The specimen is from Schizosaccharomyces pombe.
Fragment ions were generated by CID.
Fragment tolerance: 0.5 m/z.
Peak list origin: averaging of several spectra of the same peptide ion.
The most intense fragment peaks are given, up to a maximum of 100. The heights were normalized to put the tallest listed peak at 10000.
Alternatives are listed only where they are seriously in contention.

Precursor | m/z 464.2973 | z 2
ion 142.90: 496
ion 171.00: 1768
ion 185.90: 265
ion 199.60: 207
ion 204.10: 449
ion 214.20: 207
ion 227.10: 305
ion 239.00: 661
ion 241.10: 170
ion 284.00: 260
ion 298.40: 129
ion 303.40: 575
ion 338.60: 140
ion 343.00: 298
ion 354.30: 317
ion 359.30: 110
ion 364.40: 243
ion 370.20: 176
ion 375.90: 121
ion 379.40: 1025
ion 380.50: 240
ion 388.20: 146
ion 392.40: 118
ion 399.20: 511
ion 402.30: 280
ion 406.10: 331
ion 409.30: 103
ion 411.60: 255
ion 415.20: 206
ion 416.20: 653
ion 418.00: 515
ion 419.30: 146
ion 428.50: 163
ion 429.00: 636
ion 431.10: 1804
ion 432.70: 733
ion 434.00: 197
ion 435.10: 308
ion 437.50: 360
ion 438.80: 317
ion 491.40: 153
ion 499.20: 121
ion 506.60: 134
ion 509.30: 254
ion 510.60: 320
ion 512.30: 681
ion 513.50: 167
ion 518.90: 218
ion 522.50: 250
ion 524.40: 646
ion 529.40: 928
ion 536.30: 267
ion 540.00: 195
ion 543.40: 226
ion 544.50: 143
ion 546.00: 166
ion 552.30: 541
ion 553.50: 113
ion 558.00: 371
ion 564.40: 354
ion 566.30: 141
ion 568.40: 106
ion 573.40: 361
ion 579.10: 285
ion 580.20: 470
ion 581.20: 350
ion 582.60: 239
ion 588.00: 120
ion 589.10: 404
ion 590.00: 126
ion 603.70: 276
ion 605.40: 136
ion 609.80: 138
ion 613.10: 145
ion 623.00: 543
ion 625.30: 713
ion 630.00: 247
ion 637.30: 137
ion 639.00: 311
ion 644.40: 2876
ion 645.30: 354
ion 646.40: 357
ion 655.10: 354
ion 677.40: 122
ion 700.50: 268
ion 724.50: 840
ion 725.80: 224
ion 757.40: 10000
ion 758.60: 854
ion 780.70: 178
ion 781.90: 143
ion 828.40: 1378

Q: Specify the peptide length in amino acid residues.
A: Residue count: 9.

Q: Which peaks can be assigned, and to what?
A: b2+ 171.00, y2+ 204.10, y7++ 379.40, y4+ 416.20, y5+ 529.40, b6+ 625.30, y6+ 644.40, y6+ M+1 645.30, b7+ 724.50, y7+ 757.40, y7+ M+1 758.60, y8+ 828.40

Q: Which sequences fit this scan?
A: VALDIIVGK, very strong

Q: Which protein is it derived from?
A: Uncharacterized urease accessory protein ureD-like (SPAC3A12.09c, P87125), residues 57 to 65.

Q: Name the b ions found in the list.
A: b2, b6 and b7.